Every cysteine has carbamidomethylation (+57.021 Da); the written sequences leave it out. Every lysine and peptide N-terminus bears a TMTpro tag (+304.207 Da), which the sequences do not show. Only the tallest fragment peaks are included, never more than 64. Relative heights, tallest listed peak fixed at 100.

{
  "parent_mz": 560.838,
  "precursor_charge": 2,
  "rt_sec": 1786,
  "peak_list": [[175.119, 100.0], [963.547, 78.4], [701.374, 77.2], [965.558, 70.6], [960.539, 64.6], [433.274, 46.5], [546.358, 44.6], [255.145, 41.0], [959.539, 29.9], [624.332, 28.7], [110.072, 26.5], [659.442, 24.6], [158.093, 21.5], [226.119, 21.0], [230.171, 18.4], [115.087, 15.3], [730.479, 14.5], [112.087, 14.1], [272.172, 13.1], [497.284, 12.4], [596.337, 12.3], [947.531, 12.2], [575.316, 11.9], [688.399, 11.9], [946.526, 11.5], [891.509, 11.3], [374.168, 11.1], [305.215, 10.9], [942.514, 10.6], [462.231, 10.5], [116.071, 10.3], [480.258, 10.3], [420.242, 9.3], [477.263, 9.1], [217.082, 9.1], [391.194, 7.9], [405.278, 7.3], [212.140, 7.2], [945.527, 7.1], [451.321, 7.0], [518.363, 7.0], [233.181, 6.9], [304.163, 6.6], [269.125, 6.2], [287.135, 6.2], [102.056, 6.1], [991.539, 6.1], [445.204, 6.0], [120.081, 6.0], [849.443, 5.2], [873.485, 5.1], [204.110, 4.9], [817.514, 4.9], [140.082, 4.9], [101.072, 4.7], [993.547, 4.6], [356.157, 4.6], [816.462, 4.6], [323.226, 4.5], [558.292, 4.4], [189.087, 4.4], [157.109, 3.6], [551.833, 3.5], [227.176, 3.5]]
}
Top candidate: QLLASER, 75%; QILASER, 20%
Observed mass: 1119.661 Da
Annotated peaks for the leading candidate:
101.072,Imm-Q
102.056,Imm-E
112.087,Imm-R-NH3
157.109,y1-H2O
158.093,y1-NH3
175.119,y1
287.135,y2-NH3
304.163,y2
305.215,tag ion
374.168,y3-NH3
391.194,y3
405.278,a1
433.274,b1
445.204,y4-NH3
462.231,y4
518.363,a2
546.358,b2
551.833,precursor-H2O++
558.292,y5-NH3
575.316,y5
659.442,b3
688.399,y6
730.479,b4
817.514,b5

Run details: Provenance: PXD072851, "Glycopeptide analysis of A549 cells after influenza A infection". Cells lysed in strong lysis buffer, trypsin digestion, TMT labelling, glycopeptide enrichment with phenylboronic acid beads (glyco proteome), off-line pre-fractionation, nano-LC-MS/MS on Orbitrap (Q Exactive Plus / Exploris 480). Sample details: organism: Homo sapiens; influenza A virus; strain: A549; material: cells; fraction: F13. Digest: trypsin. Peptide fragmentation: HCD.